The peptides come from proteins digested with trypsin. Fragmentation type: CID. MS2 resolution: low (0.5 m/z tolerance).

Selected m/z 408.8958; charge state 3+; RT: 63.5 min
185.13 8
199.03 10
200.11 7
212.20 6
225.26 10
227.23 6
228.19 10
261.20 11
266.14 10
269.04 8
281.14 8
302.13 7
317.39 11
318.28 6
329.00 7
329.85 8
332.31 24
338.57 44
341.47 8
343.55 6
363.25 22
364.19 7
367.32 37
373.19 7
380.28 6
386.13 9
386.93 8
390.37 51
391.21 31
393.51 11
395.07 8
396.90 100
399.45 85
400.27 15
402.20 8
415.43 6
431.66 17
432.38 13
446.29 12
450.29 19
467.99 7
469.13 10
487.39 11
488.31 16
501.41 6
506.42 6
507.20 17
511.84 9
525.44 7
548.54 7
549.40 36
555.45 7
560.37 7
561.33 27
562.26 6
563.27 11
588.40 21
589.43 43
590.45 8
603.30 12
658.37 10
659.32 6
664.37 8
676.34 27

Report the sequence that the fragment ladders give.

For precursor m/z 408.8958 and charge 3+: neutral mass 1223.666 Da.

y ions in order from the C-terminus, measured from water plus a proton (19.018):
y? 185.13: +166.11 = an unread stretch
y? 332.31: +147.18 = F
y? 446.29: +113.98 = N
y? 561.33: +115.04 = D
y? 676.34: +115.01 = D
Whole peptide (MH+) minus the last y ion: 548.33 = an unread stretch

b ions read from the N-terminal end; the starting point is a proton (1.007):
b? 363.25: +362.24 = an unread stretch
b? 450.29: +87.04 = S
b? 549.40: +99.11 = V
b? 664.37: +114.97 = D

So far the sequence reads [362.24]SVDDNF[166.11], with masses in place of the unread parts.

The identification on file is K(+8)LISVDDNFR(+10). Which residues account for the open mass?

362.24 Da is K(+8)LI, whose residues add up to 362.277.
166.11 Da is R(+10), whose residues add up to 166.109.
Calculated mass 1223.663 Da; observed 1223.666 Da.

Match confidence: 99%
Fragment matches: 185.13: y1; 281.14: y4++; 332.31: y2; 338.57: y5++; 363.25: b3; 364.19: b3 13C; 390.37: b7++; 431.66: y7++; 446.29: y3; 450.29: b4; 488.31: y8++; 511.84: b9-H2O++; 549.40: b5; 561.33: y4; 562.26: y4 13C; 664.37: b6; 676.34: y5